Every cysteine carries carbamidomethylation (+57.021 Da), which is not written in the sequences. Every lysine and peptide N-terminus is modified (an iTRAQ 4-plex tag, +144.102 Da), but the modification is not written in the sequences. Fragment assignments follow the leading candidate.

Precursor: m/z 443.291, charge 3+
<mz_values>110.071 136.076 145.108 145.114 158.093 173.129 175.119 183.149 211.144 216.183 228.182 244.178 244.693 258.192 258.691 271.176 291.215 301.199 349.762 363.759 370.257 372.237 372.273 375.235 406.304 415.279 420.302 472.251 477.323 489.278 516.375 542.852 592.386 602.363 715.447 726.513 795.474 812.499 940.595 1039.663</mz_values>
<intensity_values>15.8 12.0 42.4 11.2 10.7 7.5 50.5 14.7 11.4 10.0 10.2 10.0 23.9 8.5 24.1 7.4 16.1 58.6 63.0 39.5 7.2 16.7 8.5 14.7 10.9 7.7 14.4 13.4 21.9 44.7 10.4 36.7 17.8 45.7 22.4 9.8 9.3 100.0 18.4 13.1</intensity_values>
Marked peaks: 175.119 y1 +R, 375.235 y3 +SI, 489.278 y4 +N, 602.363 y5 +L, 715.447 y6 +L, 812.499 y7 +P, 542.852 y8^2 +K, 244.178 b1 +V, 516.375 b2 +K, 258.691 b2^2, 726.513 b4 +PL, 363.759 b4^2, 420.302 b5^2 +L, 477.323 b6^2 +N, 158.093 y1-NH3, 271.176 y2-NH3, 472.251 y4-NH3, 795.474 y7-NH3, 216.183 a1, 183.149 internal PL-CO, 211.144 internal PL, 370.257 internal KP, 145.108 intact tag
Assignment: VKPLLNSIR - 99%
Modified residues: only the fixed ones | Formula: C55[13C]6H110N16[15N]2O14 | Share of listed intensity explained: 64% | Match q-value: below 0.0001 | Source protein: Myosin-9 (Myh9, Q8VDD5) | Position in protein: 834-842 | Observed mass: 1326.851 Da | Order not shown by the fragments: S7-I8

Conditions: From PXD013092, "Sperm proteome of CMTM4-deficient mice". In terms of species, the sample is from Mus musculus. Sample conditions: material: sperm; itraq mix: Cmtm4 knockout and wild type. The peptides result from digestion with trypsin. Source instrument: Q Exactive.